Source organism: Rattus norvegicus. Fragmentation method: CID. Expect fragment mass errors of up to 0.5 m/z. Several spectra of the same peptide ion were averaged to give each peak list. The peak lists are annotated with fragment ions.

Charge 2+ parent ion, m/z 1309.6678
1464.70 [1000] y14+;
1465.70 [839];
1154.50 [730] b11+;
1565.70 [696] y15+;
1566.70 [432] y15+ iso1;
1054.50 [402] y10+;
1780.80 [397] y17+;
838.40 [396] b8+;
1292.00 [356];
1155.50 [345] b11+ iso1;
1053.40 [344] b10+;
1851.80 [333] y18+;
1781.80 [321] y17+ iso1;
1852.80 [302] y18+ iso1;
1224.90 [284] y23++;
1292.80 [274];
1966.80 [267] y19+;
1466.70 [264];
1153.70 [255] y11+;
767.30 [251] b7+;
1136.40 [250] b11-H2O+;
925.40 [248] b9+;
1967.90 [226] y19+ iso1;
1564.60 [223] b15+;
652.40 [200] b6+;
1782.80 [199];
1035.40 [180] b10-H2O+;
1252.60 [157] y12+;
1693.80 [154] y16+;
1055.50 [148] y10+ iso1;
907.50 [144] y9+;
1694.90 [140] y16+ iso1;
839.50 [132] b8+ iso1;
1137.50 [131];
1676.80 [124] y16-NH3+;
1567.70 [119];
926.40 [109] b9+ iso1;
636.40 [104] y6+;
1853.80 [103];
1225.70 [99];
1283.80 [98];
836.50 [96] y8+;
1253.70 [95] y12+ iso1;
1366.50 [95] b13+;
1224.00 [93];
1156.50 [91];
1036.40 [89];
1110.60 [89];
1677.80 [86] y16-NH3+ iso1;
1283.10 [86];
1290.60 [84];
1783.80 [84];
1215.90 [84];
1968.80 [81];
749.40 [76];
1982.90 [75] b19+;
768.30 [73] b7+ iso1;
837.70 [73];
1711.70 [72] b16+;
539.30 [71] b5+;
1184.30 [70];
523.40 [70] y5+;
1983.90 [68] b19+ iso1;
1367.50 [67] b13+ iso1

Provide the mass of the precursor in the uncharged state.
2617.321 Da, from (m/z − 1.00728) × 2.

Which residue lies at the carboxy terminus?
Lysine, symbol K.

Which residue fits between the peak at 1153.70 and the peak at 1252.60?
A gap of 98.90 fits valine (V), residue mass 99.07.

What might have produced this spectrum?
GIHC(cam)AIDASQTPDVVFASILAAFSK (prob. 99%)